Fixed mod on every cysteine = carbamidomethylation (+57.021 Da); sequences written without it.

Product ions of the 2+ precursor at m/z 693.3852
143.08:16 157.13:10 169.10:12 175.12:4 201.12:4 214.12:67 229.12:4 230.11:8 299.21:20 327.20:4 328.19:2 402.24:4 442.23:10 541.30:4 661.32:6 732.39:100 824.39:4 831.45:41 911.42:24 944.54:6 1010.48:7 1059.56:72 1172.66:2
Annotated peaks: y8 at 732.39 | y9 +V at 831.45 | y10 +L at 944.54 | y11 +N(+0.98) at 1059.56 | y12 +I at 1172.66 | b2 +AA at 143.08 | b3 +A at 214.12 | b4 +I at 327.20 | b5 +N(+0.98) at 442.23 | y2-NH3 at 201.12 | a4 at 299.21 | int(IN(+0.98)) at 229.12 | int(TGA) at 230.11 | int(N(+0.98)LV) at 328.19
Possible peptides:
- AAAIN(+0.98)LVPTSTGAAK (0.90)
Mods: deamidation on N5
Elemental formula: C60H104N16O21
Theoretical neutral mass: 1384.7562 Da
Intensity explained: 83%

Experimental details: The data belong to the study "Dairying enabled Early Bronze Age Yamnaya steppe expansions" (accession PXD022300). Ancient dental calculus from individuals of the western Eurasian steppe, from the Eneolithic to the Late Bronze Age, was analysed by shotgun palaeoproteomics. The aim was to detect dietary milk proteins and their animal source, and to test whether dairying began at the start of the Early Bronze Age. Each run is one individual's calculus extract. Conditions of this sample: organism: Homo sapiens; material: dental calculus (ancient). The protein sample was treated with trypsin for digestion. Spectrometer: Q Exactive HF.